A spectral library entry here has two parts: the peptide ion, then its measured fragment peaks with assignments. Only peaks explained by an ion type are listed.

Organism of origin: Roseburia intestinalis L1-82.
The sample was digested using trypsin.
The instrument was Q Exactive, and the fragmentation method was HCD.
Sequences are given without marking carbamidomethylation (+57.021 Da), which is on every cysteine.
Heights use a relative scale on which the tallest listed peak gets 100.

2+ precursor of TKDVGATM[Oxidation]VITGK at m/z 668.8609
101.108 ... 1 <Imm-K>
129.102 ... 100 <y1-H2O>
130.086 ... 4 <y1-NH3>
147.113 ... 6 <y1>
157.097 ... 2 <internal-VG>
186.124 ... 4 <y2-H2O>
187.107 ... 3 <y2-NH3>
204.134 ... 12 <y2>
212.139 ... 7 <b2-H2O>
213.123 ... 2 <b2-NH3>
215.102 ... 1 <internal-DV>
230.150 ... 24 <b2>
244.129 ... 2 <internal-KD>
272.124 ... 7 <internal-DVG>
305.181 ... 17 <y3>
327.166 ... 5 <b3-H2O>
343.197 ... 2 <internal-KDV>
345.176 ... 17 <b3>
416.249 ... 4 <a4>
418.266 ... 7 <y4>
426.234 ... 1 <b4-H2O>
444.244 ... 6 <b4>
517.333 ... 3 <y5>
572.301 ... 2 <b6>
586.337 ... 2 <y12-CH4SO(2+)>
600.370 ... 2 <y6-CH4SO>
618.335 ... 3 <y12(2+)>
636.862 ... 4 <parent-CH4SO(2+)>
664.369 ... 1 <y6>
701.418 ... 2 <y7-CH4SO>
765.418 ... 4 <y7>
772.454 ... 2 <y8-CH4SO>
829.476 ... 9 <y9-CH4SO>
836.453 ... 2 <y8>
893.475 ... 14 <y9>
928.546 ... 5 <y10-CH4SO>
992.542 ... 6 <y10>
1043.576 ... 9 <y11-CH4SO>
1107.571 ... 12 <y11>
Estimated probability: 0.99

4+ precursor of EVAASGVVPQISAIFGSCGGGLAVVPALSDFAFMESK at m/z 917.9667
282.144 ... 16 <b3-H2O>
282.181 ... 11 <internal-PAL>
300.155 ... 13 <b3>
325.186 ... 7 <internal-VPQ>
339.202 ... 21 <internal-PQI>
343.197 ... 5 <a4>
345.177 ... 4 <y3-H2O>
353.181 ... 14 <b4-H2O>
363.186 ... 5 <y3>
369.211 ... 4 <internal-PALS>
371.191 ... 10 <b4>
426.234 ... 8 <internal-PQIS>
440.214 ... 6 <b5-H2O>
484.240 ... 9 <internal-PALSD>
494.227 ... 10 <y4>
497.235 ... 8 <b6-H2O>
497.272 ... 9 <internal-PQISA>
515.245 ... 12 <b6>
586.318 ... 8 <a7>
596.301 ... 15 <b7-H2O>
610.356 ... 13 <internal-PQISAI>
614.314 ... 33 <b7>
641.296 ... 14 <y5>
671.820 ... 21 <y12(2+)>
685.389 ... 5 <a8>
695.372 ... 12 <b8-H2O>
712.332 ... 8 <y6>
713.383 ... 38 <b8>
859.401 ... 16 <y7>
938.493 ... 9 <b10>
974.427 ... 10 <y8>
1061.458 ... 20 <y9>
1174.544 ... 12 <y10>
1209.654 ... 7 <b13>
1245.580 ... 6 <y11>
1342.634 ... 100 <y12>
1441.701 ... 16 <y13>
1540.776 ... 6 <y14>
1611.811 ... 5 <y15>
Estimated probability: 0.99

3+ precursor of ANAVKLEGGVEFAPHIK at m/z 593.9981
129.102 ... 59 <y1-H2O>
130.086 ... 13 <y1-NH3>
147.113 ... 20 <y1>
158.092 ... 8 <a2>
169.061 ... 23 <b2-NH3>
186.087 ... 62 <b2>
201.123 ... 7 <internal-VE-CO>
207.124 ... 12 <internal-PH-CO>
223.155 ... 9 <internal-HI-CO>
229.118 ... 6 <internal-VE>
235.119 ... 65 <internal-PH>
242.186 ... 6 <y2-H2O>
247.657 ... 8 <y4(2+)>
249.123 ... 16 <internal-EF-CO>
251.150 ... 16 <internal-HI>
257.124 ... 39 <b3>
260.197 ... 19 <y2>
277.118 ... 8 <internal-EF>
306.156 ... 6 <internal-APH>
339.166 ... 6 <b4-NH3>
348.203 ... 15 <internal-PHI>
356.192 ... 12 <b4>
397.255 ... 24 <y3>
453.224 ... 9 <internal-FAPH>
494.308 ... 100 <y4>
565.345 ... 32 <y5>
712.413 ... 58 <y6>
712.899 ... 7 <y13(2+)>
840.456 ... 31 <b9>
841.456 ... 56 <y7>
939.525 ... 14 <b10>
1054.567 ... 11 <y10>
1068.567 ... 14 <b11>
1183.611 ... 9 <y11>
1296.692 ... 8 <y12>
Estimated probability: 0.99

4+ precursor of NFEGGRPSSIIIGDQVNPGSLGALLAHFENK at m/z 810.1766
224.103 ... 9 <internal-PGS-H2O>
227.175 ... 9 <internal-II>
228.134 ... 9 <internal-QV>
234.123 ... 87 <a2>
242.113 ... 16 <internal-PGS>
244.092 ... 28 <internal-DQ>
245.092 ... 11 <b2-NH3>
261.155 ... 25 <y2>
262.118 ... 39 <b2>
286.139 ... 13 <internal-IGD>
301.114 ... 51 <internal-GDQ>
372.187 ... 17 <y3-H2O>
390.198 ... 10 <y3>
391.161 ... 21 <b3>
400.182 ... 22 <internal-GDQV>
414.198 ... 16 <internal-IGDQ>
514.253 ... 9 <b10-H2O(2+)>
514.750 ... 9 <b10-H2O(2+)+i>
523.256 ... 22 <b10(2+)>
537.267 ... 28 <y4>
579.799 ... 17 <b11(2+)>
661.304 ... 12 <b6>
674.325 ... 39 <y5>
727.393 ... 82 <y14(2+)>
745.362 ... 41 <y6>
775.905 ... 9 <y15-NH3(2+)>
784.412 ... 41 <y15(2+)>
833.948 ... 10 <y16(2+)>
858.446 ... 31 <y7>
914.407 ... 9 <b9-H2O>
932.419 ... 28 <b9>
955.492 ... 9 <y18(2+)>
971.530 ... 21 <y8>
984.002 ... 32 <y19(2+)>
1017.510 ... 30 <a10>
1028.480 ... 12 <b10-NH3>
1040.544 ... 13 <y20(2+)>
1042.568 ... 12 <y9>
1045.505 ... 100 <b10>
1099.589 ... 56 <y10>
1130.594 ... 34 <a11>
1141.566 ... 11 <b11-NH3>
1158.589 ... 99 <b11>
1212.673 ... 19 <y11>
1243.680 ... 9 <a12>
1271.673 ... 19 <b12>
1299.705 ... 13 <y12>
1356.726 ... 16 <y13>
1443.723 ... 11 <b14>
1453.779 ... 90 <y14>
1567.821 ... 25 <y15>
Estimated probability: 0.99